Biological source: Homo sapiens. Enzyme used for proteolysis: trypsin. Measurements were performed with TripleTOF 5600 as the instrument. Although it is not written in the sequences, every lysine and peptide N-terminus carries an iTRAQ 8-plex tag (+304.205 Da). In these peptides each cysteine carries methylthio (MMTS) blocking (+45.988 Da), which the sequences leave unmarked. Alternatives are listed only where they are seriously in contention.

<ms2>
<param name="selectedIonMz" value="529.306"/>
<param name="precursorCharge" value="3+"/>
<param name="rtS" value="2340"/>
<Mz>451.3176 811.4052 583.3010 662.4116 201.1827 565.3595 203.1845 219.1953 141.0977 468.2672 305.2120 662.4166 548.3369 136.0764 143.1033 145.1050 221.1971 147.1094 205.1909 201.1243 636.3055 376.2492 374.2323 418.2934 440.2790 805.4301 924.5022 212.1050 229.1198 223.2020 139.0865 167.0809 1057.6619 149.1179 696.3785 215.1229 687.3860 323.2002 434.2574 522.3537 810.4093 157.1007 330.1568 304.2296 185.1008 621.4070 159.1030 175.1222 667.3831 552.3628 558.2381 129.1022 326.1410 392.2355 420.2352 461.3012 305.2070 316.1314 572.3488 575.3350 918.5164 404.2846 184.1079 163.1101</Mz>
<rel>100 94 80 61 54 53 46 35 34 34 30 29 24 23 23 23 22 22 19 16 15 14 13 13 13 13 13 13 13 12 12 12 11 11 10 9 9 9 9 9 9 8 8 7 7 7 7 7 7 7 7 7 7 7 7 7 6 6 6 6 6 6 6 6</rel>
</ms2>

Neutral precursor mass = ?
1584.896 Da. Working: subtract the proton mass 1.00728 from the m/z, then multiply by 3.

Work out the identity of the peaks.
451.32	y1
565.36	y2
662.41	y3
468.27	b1
583.30	b2
696.38	b3
811.41	b4
924.50	b5
548.34	y2-NH3
323.20	y3-NH3^2
440.28	a1
201.12	internal DI-CO
229.12	internal DI
136.08	imm(Y)
305.21	whole tag

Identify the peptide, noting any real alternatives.
YDIDLPNK
How sure: 99%

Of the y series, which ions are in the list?
y1, y2 and y3.